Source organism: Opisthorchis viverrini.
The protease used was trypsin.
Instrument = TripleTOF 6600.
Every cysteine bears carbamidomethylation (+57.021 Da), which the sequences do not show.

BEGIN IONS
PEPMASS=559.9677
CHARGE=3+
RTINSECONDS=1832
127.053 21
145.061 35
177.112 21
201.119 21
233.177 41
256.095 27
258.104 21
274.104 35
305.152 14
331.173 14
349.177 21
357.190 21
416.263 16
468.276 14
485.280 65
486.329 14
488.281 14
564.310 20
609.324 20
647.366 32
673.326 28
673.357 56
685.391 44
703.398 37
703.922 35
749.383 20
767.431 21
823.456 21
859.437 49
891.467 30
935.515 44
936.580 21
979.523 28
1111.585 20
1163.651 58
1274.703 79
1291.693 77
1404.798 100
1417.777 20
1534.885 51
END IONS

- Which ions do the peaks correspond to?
  * 127.053 = b2-H2O
* 145.061 = b2
* 201.119 = SL internal
* 256.095 = b3-H2O
* 258.104 = QE internal
* 274.104 = b3
* 468.276 = y8++
* 485.280 = y4
* 685.391 = y6
* 767.431 = y13++
* 935.515 = y8
* 1163.651 = y10
* 1274.703 = y11-NH3
* 1291.693 = y11
* 1404.798 = y12

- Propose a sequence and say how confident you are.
  GSEIQEVLHSLPNVR
Assignment confidence: high

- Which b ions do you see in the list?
  b2 and b3.

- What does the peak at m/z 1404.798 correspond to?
  mz=1404.798; ion=y12; description=the last 12 residues (IQEVLHSLPNVR), charge 1+

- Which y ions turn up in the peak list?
  y4, y6, y8, y10, y11, y12 and y13.